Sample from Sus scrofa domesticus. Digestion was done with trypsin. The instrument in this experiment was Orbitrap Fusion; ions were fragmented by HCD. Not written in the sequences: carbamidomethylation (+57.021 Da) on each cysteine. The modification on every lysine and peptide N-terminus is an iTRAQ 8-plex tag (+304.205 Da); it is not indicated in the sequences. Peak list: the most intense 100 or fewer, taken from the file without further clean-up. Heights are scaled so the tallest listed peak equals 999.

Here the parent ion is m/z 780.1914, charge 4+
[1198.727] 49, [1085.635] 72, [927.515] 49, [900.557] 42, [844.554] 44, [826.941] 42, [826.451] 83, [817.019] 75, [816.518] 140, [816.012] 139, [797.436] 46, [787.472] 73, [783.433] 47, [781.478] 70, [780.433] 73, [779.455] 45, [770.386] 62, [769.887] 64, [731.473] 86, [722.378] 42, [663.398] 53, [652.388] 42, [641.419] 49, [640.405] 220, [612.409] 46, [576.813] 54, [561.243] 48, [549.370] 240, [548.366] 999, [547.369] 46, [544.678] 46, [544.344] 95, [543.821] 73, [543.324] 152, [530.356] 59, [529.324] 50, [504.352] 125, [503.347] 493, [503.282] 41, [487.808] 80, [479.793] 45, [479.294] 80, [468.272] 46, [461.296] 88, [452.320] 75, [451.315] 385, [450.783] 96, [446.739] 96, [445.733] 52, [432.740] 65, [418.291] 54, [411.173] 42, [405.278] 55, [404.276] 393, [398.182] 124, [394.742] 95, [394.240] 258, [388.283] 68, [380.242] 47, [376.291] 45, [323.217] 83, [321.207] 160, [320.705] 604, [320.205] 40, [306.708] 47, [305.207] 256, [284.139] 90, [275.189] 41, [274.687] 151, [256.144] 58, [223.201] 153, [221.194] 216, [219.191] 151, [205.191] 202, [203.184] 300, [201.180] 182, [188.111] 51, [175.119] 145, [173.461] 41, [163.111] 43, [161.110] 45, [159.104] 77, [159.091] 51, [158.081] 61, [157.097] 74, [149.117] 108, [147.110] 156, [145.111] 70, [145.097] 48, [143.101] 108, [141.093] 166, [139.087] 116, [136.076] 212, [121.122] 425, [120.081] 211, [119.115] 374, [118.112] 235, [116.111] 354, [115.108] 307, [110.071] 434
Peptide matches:
- VVHFLGQIKPWNYTYDPK | 99%
Modifications: only the fixed ones
Calculated monoisotopic mass: 3116.7579 Da
Precursor error: -6.9 ppm
Share of listed intensity explained: 64%
Bonds covered: 14 of 17
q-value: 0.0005
Residues whose order the peaks leave open: P10-Y13
Fragment ions:
110.07,immonium H
115.11,reporter ion
116.11,reporter ion
118.11,reporter ion
119.12,reporter ion
121.12,reporter ion
136.08,immonium Y
159.09,immonium W
256.14,int. PW-28
274.69,y2^2+
275.19,y2^2+ M+1
284.14,int. PW
320.71,b3^2+
321.21,b3^2+ M+1
376.29,a1
394.24,b4^2+
394.74,b4^2+ M+1
398.18,int. PWN
404.28,b1
405.28,b1 M+1
450.78,b5^2+
451.32,y1
452.32,y1 M+1
479.29,b6^2+
479.79,b6^2+ M+1
503.35,b2
504.35,b2 M+1
530.36,y2-18
543.32,b7^2+
543.82,b7^2+ M+1
544.34,b9^3+
544.68,b9^3+ M+1
548.37,y2
549.37,y2 M+1
561.24,int. PWNY
612.41,a3
640.41,b3
663.40,y3
787.47,b4
816.01,b9^2+
816.52,b9^2+ M+1
817.02,b9^2+ M+2
826.45,y4
900.56,b5
927.52,y5
1085.64,b7
1198.73,b8